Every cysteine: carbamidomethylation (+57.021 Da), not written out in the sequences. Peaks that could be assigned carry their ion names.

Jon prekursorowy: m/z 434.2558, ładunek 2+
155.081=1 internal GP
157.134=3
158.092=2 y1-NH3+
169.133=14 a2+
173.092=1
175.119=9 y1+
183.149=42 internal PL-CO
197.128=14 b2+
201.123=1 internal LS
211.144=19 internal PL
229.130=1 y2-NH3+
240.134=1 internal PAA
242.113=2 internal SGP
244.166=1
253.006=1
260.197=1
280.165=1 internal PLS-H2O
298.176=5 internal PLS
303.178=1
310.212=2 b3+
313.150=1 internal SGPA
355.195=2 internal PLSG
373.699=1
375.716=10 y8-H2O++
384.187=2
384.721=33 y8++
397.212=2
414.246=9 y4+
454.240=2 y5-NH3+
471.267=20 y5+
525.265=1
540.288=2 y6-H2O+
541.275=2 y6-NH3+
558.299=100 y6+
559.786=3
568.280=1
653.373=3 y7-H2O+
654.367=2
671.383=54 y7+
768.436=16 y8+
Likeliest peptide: VPLSGPAAR
Certainty: 99%
PTMs: none | Chemical formula: C38H66N12O11 | Mass error: -0.4 ppm | Bonds covered: 6 of 8 | Organism: Ruegeria pomeroyi | Neutral mass: 866.497 Da

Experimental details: The study covers Alteromonas macleodii and Ruegeria pomeroyi DSS-3. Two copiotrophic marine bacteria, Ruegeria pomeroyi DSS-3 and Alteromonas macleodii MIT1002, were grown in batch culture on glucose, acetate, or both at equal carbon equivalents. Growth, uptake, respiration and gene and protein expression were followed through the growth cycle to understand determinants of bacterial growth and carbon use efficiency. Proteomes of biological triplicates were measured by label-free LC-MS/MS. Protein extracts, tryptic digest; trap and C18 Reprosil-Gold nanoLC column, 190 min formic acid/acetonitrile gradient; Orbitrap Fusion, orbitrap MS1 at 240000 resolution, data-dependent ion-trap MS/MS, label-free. Sample conditions: strain: DSS-3; material: cells; medium: acetate. Protein digestion was performed with trypsin. The data come from Orbitrap Fusion.